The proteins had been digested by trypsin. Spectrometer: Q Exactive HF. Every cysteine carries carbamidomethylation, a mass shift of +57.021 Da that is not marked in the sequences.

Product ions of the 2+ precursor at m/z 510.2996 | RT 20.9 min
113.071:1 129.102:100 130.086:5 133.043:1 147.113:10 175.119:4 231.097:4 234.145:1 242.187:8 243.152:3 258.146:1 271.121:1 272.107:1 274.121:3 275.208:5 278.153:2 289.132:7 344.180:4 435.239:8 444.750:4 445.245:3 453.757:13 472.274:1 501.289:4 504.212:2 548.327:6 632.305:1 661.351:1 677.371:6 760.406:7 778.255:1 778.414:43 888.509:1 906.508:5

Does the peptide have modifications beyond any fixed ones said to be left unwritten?
Modifications to report: none.

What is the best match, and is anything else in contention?
- IKTELCKK 0.99

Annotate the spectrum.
[(129.102, "y1-H2O"), (130.086, "y1-NH3"), (133.043, "C(cam) immonium"), (147.113, "y1"), (231.097, "internal TE"), (242.187, "b2"), (274.121, "internal LC"), (275.208, "y2"), (289.132, "internal CK"), (344.180, "internal TEL"), (435.239, "y3"), (444.750, "y7-H2O^2"), (445.245, "y7-NH3^2"), (453.757, "y7^2"), (472.274, "b4"), (504.212, "internal TELC"), (548.327, "y4"), (677.371, "y5"), (760.406, "y6-H2O"), (778.414, "y6"), (906.508, "y7")]

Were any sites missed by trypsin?
The chain stayed uncut after K2 and K7, which makes 2.